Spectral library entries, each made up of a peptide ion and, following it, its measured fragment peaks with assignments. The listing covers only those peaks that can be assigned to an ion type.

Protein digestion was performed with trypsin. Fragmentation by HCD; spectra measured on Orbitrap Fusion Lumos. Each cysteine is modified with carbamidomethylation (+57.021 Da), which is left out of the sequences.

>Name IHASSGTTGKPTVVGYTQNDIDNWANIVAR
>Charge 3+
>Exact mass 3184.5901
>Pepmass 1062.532
m/e | Relative intensity | ion
175.118 | 184 | y1
209.102 | 69 | internal-HA
223.154 | 108 | a2
246.155 | 173 | y2
251.149 | 1000 | b2
280.164 | 89 | internal-PTV-H2O
298.174 | 133 | internal-PTV
322.185 | 429 | b3
345.222 | 282 | y3
397.242 | 83 | internal-PTVV
409.218 | 97 | b4
458.306 | 115 | y4
572.348 | 153 | y5
610.319 | 70 | b13-H2O++
643.385 | 382 | y6
654.317 | 130 | b7
755.363 | 76 | b8
829.460 | 269 | y7
940.477 | 272 | b10
943.504 | 558 | y8
1007.986 | 96 | b20++
1008.488 | 173 | b20++ isotope
1056.854 | 115 | precursor-NH3+++
1058.531 | 599 | y9
1123.555 | 118 | y20++
1171.613 | 404 | y10
1237.644 | 126 | b13
1286.642 | 282 | y11
1336.707 | 128 | b14
1345.673 | 98 | y25++
1400.683 | 519 | y12
1432.705 | 137 | y27++
1433.205 | 285 | y27++ isotope
1459.715 | 124 | y28-NH3++
1468.223 | 422 | y28++
1528.743 | 252 | y13
1556.806 | 88 | b16
1629.788 | 305 | y14
1792.843 | 82 | y15
1793.858 | 116 | y15 isotope
1832.853 | 118 | y16-NH3
1849.873 | 369 | y16
1948.939 | 178 | y17
END
Confidence: high, 99%